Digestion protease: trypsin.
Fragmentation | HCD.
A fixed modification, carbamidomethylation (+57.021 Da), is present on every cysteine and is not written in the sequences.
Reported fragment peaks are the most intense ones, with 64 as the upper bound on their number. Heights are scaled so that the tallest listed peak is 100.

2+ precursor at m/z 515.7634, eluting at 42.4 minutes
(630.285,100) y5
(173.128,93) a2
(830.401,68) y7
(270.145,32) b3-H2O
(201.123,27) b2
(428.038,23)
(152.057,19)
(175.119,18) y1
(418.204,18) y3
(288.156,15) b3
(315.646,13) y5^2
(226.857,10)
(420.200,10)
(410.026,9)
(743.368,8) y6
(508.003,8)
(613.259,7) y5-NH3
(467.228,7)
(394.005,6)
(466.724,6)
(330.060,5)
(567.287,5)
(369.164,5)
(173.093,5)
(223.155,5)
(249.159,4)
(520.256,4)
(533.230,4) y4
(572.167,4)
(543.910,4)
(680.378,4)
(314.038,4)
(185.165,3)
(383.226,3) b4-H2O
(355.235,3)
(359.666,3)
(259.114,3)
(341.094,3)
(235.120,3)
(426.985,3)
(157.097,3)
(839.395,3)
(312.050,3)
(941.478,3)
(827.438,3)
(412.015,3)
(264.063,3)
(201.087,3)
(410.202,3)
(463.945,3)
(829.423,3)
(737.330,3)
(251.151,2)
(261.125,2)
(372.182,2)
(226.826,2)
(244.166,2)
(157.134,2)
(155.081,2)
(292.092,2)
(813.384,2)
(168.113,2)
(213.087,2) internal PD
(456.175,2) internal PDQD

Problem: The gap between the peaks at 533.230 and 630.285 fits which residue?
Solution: The residue matching the gap of 97.055 is proline (P), residue mass 97.053.

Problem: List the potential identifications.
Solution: SISIPDQDR
ID confidence: 0.99

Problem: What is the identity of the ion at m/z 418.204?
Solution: At m/z 418.204: y3, corresponding to the last 3 residues (QDR), charge 1+.

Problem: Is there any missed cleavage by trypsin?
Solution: The peptide contains none.

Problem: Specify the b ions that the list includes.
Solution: b2 and b3.